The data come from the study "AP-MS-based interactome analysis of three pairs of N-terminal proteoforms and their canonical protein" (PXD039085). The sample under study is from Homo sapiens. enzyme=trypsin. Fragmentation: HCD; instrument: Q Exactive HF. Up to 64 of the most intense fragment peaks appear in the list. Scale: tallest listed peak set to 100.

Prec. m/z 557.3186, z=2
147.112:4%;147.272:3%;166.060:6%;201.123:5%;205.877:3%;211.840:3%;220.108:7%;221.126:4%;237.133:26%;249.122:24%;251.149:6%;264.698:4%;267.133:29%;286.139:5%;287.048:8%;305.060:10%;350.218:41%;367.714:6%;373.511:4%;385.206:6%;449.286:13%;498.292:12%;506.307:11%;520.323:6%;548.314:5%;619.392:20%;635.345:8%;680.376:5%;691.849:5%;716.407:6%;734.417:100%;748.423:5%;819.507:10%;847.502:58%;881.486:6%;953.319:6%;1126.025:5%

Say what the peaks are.
b7 at 734.417 | b8 at 847.502 | b3 at 350.218 | y2 at 267.133 | b2 at 237.133 | y2-H2O at 249.122 | b6 at 619.392 | b4 at 449.286 | b5 at 506.307 | a8 at 819.507 | b7++ at 367.714 | b7-H2O at 716.407 | int. HL at 251.149 | int. VGID at 385.206 | prec-H2O++ at 548.314 | int. GID at 286.139

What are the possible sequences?
VHLVGIDIFT [high, 99%]

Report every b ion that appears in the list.
b2, b3, b4, b5, b6, b7 and b8.